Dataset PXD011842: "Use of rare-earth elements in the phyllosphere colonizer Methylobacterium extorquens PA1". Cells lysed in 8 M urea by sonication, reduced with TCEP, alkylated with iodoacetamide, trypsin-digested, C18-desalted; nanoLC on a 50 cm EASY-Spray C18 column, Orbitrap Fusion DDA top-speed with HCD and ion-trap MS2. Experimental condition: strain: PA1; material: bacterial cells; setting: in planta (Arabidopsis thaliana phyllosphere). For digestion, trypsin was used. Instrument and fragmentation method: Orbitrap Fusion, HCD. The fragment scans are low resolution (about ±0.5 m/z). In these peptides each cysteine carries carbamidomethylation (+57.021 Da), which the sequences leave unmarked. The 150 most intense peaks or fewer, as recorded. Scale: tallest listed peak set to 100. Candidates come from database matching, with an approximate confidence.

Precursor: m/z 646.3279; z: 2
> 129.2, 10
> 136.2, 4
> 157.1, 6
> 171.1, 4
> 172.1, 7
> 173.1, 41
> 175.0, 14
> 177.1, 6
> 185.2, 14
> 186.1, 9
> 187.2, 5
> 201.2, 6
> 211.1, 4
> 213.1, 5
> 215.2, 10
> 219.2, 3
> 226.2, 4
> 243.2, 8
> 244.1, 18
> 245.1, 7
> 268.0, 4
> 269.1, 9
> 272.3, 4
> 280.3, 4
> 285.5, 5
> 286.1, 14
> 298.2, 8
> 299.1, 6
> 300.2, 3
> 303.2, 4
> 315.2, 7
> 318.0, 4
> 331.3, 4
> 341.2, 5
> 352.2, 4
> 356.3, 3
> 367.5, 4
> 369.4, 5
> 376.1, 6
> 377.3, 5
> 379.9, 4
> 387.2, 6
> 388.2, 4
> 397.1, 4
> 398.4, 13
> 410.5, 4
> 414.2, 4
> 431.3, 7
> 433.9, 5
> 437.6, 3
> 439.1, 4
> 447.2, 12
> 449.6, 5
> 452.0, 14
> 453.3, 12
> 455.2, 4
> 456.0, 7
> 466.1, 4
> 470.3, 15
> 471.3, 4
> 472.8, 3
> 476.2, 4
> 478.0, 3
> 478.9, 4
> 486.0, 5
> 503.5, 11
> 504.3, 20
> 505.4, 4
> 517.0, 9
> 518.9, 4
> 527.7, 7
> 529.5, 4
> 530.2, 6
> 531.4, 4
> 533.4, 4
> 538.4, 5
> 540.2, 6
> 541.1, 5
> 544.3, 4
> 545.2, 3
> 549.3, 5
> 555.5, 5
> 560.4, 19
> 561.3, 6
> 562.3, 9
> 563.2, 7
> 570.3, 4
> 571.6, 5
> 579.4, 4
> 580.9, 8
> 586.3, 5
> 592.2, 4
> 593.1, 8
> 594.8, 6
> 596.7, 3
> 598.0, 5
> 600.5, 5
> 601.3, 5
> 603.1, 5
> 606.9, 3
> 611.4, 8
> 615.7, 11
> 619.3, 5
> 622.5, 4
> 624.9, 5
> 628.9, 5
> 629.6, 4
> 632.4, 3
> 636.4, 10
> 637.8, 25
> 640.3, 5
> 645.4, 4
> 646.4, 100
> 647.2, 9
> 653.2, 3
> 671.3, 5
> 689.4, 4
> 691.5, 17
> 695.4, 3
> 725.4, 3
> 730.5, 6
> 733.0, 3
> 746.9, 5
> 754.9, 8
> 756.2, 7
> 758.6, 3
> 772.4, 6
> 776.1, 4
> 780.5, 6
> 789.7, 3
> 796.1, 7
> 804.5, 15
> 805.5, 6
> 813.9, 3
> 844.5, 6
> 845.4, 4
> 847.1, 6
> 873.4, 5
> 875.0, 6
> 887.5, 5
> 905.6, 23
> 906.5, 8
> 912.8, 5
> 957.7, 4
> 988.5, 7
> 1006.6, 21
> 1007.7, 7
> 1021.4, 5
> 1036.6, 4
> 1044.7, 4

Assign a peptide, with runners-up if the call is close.
[+43.0058]-EITTLEDGSKR, 90%

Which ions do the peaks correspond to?
b1	173.1
y1	175.0
b2	286.1
y2	303.2
b3	387.2
y4	447.2
b4-H2O	470.3
b4-H2O 13C	471.3
y9++	504.3
y10++	560.4
y5	562.3
y6	691.5
b6	730.5
y7	804.5
y7 13C	805.5
y8	905.6
y8 13C	906.5
y9	1006.6
y9 13C	1007.7

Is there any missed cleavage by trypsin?
Yes, 1; the enzyme did not cut after K10.

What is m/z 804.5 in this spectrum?
The peak at m/z 804.5 comes from y7, that is, the last 7 residues (LEDGSKR), charge 1+.

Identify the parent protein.
3-isopropylmalate dehydrogenase (leuB, A0AAX3WA53), residues 148 to 158.